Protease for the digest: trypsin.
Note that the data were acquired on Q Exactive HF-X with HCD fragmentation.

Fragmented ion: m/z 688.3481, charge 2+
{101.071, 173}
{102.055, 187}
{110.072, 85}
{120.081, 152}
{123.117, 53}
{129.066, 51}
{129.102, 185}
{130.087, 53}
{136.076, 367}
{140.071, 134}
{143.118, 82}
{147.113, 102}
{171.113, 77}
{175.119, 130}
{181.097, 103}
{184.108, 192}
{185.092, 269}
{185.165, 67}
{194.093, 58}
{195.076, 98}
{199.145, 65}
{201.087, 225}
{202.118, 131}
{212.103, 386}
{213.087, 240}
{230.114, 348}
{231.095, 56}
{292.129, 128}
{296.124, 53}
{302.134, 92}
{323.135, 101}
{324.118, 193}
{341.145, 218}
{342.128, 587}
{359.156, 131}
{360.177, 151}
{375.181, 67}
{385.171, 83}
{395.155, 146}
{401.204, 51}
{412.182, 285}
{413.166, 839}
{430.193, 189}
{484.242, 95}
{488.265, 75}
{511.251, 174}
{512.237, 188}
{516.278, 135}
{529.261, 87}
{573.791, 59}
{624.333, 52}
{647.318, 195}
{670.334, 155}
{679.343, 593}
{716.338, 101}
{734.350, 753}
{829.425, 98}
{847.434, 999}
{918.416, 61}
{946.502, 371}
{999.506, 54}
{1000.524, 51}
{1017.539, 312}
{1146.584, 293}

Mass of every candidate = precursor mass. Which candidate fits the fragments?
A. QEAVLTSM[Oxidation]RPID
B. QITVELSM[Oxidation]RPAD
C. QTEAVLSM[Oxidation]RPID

Choice C, QTEAVLSM[Oxidation]RPID.

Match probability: 0.95
Annotated peaks: 647.318 (y5), 734.350 (y6), 847.434 (y7), 946.502 (y8), 1017.539 (y9), 1146.584 (y10), 573.791 (y10^2), 230.114 (b2), 359.156 (b3), 430.193 (b4), 529.261 (b5), 716.338 (y6-18), 829.425 (y7-18), 212.103 (b2-18), 213.087 (b2-17), 341.145 (b3-18), 342.128 (b3-17), 412.182 (b4-18), 413.166 (b4-17), 511.251 (b5-18), 512.237 (b5-17), 624.333 (b6-18), 101.071 (a1), 202.118 (a2), 679.343 (p-18^2), 143.118 (int AV-28), 171.113 (int AV), 201.087 (int EA), 302.134 (int TEA), 401.204 (int TEAV), 102.055 (imm. E)